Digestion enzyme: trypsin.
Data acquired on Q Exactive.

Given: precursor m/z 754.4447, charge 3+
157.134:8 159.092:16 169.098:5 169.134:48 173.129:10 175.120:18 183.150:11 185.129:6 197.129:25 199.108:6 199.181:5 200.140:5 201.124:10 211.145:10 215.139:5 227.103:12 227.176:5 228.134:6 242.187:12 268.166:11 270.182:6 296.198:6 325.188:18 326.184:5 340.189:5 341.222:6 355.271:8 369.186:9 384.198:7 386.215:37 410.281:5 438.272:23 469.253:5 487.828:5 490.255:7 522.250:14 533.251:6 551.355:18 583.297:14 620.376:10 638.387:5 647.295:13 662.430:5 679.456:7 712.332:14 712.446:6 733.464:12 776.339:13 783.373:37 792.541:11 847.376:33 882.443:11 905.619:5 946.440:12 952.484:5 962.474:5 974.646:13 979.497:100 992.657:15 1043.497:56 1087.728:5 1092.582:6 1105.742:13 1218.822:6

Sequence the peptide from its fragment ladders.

For precursor m/z 754.4447 and charge 3+: neutral mass 2260.312 Da.

y ladder as read from the C-terminus, with water plus a proton (19.018) as the base:
y1 175.120: +156.102 = R
y? 386.215: +211.095 = a gap, perhaps N + P
y? 533.251: +147.036 = M(+15.99)
y? 647.295: +114.044 = N
y? 776.339: +129.044 = E
y? 847.376: +71.037 = A
y? 946.440: +99.064 = V
y? 1043.497: +97.057 = P
What is left from the last y ion to MH+: 1217.82 = an unread stretch

Reading from the N-terminal end, the b series starts at a proton (1.007):
b2 242.187: +241.180 = a gap, perhaps K + L/I
b3 355.271: +113.084 = L/I
b? 679.456: +324.185 = an unread stretch
b? 792.541: +113.085 = L/I
b? 905.619: +113.078 = L/I
b? 992.657: +87.038 = S
b? 1105.742: +113.085 = L/I
b? 1218.822: +113.080 = L/I

Partial sequence: {241.180}L{324.185}LLSLLPVAENM(+15.99){211.095}R. Any L could be I.

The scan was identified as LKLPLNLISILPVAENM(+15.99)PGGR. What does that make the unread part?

Gap 241.180 -> LK (241.179)
Gap 324.185 -> PLN (324.180)
Gap 211.095 -> PGG (211.096)
Whole peptide: calculated 2260.298 Da, measured 2260.312.

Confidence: secure
Fragment assignments:
- 979.50: y10-CH4SO
- 1043.50: y10
- 169.13: b3-H2O++
- 783.37: y8-CH4SO
- 386.22: y4
- 847.38: y8
- 197.13: internal PV
- 438.27: internal LPLN
- 175.12: y1
- 325.19: internal PLN
- 551.36: internal PLNLI
- 992.66: b9
- 522.25: y10++
- 583.30: y6-CH4SO
- 1105.74: b10
- 647.30: y6
- 974.65: b9-H2O
- 776.34: y7
- 242.19: b2
- 946.44: y9
- 792.54: b7
- 183.15: internal LP-CO
- 882.44: y9-CH4SO
- 268.17: internal PVA
- 211.15: internal LP
- 201.12: internal IS
- 173.13: internal IS-CO
- 369.19: y4-NH3
- 355.27: b3
- 679.46: b6
- 490.26: y10-CH4SO++
- 228.13: internal LN
- 533.25: y5
- 1092.58: y11-CH4SO
- 1218.82: b11
- 341.22: internal LNL
- 905.62: b8
- 227.18: internal LI
- 1087.73: b10-H2O
- 487.83: b9-H2O++
- 662.43: b6-NH3
- 638.39: internal PLNLIS
- 199.18: internal LI-CO
- 469.25: y5-CH4SO
- 200.14: internal LN-CO